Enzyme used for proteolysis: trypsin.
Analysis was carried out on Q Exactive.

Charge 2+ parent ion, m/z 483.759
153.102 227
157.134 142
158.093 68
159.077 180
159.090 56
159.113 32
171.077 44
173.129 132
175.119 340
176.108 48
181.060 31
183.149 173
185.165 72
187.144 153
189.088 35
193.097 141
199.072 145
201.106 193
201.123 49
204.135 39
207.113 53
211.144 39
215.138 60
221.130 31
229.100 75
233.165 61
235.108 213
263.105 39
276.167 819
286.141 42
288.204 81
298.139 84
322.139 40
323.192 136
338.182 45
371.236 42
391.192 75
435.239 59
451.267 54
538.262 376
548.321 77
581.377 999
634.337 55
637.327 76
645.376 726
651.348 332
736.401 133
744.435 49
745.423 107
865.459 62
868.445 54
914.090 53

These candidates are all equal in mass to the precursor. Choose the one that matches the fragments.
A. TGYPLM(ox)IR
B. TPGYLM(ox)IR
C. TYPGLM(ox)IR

The answer is A. Ion types: b and y; matched: 9 for A, 5 for B and 5 for C.

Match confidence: confident, 99%
Ions assigned: y1-NH3 (158.093); b2 (159.077); y1 (175.119); y2 (288.204); b3 (322.139); y5++ (323.192); y3 (435.239); y4 (548.321); y5-CH4SO (581.377); y5 (645.376); y6-CH4SO (744.435); y7 (865.459)